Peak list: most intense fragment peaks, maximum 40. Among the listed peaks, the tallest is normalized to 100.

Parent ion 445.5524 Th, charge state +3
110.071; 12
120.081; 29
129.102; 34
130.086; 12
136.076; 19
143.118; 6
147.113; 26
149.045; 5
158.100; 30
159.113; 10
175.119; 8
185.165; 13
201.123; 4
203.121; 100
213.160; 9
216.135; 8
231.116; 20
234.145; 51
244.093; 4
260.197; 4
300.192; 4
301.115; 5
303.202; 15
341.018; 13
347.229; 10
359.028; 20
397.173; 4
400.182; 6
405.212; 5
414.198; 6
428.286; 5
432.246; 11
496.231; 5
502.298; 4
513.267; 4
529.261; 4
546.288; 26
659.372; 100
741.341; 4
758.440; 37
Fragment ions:
175.119: y_1
110.071: immonium H
136.076: immonium Y
Rank 1: YLEM[Oxidation]HELVER (confidence 50%)

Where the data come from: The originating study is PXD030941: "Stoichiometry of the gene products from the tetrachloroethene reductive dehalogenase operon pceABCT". The sample is from Dehalobacter restrictus. Digestion: trypsin. Tandem mass spectra were obtained on Orbitrap Exploris 480 by means of HCD fragmentation.